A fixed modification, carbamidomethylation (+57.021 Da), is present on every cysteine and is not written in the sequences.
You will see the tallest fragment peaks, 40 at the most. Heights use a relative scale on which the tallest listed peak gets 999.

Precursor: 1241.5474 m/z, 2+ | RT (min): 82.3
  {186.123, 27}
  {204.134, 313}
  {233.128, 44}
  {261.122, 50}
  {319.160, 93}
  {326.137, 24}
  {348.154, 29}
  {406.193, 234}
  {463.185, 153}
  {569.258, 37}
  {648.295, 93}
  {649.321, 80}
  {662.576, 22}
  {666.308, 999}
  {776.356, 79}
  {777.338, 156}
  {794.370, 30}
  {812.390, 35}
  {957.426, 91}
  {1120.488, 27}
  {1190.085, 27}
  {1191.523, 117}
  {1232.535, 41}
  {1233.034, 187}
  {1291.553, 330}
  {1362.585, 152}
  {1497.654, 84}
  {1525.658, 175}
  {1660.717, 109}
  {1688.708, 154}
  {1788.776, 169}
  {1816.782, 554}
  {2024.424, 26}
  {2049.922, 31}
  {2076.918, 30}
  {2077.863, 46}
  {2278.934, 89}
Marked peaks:
mz,ion
204.134,y2+ +GK
319.160,y3+ +D
406.193,y4+ +S
569.258,y5+ +Y
666.308,y6+ +P
794.370,y7+ +Q
957.426,y8+ +Y
1120.488,y9+ +Y
1191.523,y10+ +A
649.321,b5+
812.390,b6+ +Y
1291.553,b10+
1362.585,b11+ +A
1525.658,b12+ +Y
1688.708,b13+ +Y
1816.782,b14+ +Q
2076.918,b16+ +PY
2278.934,b18+ +SD
186.123,y2-H2O+
648.295,y6-H2O+
776.356,y7-H2O+
777.338,y7-NH3+
1497.654,a12+
1660.717,a13+
1788.776,a14+
1232.535,precursor-H2O++
1233.034,precursor-NH3++
233.128,internal-PY-CO
261.122,internal-PY
348.154,internal-PYS
Candidate sequences:
#1 SYRLEYSYNDAYYQPYSDGK (prob. 99%)
PTMs: none | Monoisotopic mass: 2481.0761 Da | Precursor error: +1.7 ppm | Intensity explained: 93% | Bonds covered: 11 of 19 | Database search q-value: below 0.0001 | Taxon: Nematostella vectensis

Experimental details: The sample was sourced from Nematostella vectensis. Peptides were generated by digestion with trypsin. These are HCD spectra acquired on Q Exactive.